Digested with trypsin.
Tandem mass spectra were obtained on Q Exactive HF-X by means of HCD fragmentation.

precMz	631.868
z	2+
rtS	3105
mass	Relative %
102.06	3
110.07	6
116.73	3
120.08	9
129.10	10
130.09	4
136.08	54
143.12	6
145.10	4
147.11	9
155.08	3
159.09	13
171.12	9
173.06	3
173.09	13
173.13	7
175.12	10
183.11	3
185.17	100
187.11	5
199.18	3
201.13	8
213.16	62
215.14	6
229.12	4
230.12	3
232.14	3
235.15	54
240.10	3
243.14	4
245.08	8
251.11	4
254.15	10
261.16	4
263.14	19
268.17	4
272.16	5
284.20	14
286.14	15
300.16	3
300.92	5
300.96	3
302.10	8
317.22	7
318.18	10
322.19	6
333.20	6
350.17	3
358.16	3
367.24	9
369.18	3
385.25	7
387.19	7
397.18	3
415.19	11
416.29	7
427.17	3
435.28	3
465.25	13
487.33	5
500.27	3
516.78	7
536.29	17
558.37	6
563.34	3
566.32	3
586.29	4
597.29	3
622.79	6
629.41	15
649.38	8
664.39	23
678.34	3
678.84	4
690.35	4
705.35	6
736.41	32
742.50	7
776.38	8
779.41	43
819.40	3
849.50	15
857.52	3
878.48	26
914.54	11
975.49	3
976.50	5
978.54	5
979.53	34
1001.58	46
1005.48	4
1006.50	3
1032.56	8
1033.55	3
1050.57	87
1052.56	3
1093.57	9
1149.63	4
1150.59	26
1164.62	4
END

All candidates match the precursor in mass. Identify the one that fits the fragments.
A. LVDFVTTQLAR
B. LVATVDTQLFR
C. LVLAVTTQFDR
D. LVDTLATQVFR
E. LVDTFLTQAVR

Chosen: B (LVATVDTQLFR).

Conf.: almost certain
Labelled peaks:
- y1, 175.12
- y2, 322.19
- y3, 435.28
- y4, 563.34
- y5, 664.39
- y6, 779.41
- y7, 878.48
- y8, 979.53
- y9, 1050.57
- b2, 213.16
- b3, 284.20
- b4, 385.25
- y9-H2O, 1032.56
- y9-NH3, 1033.55
- y9-H2O(2+), 516.78
- y10-H2O(2+), 566.32
- b4-H2O, 367.24
- a2, 185.17
- internal VA-CO, 143.12
- internal AT-CO, 145.10
- internal AT-H2O, 155.08
- internal VA, 171.12
- internal AT, 173.09
- internal TV-CO, 173.13
- internal TV-H2O, 183.11
- internal TV, 201.13
- internal TQ, 230.12
- internal VAT-H2O, 254.15
- internal VAT, 272.16
- internal ATVD, 387.19
- F immonium, 120.08
Another precursor seems to contribute: VYSGDIAAAVGLK, 2+, precursor 632.36. Ions: y1 147.11, b2 263.14, y3 317.22, b3 350.17, y4 416.29, y5 487.33, y6 558.37, y7 629.41, y9 857.52, y10 914.54, y11 1001.58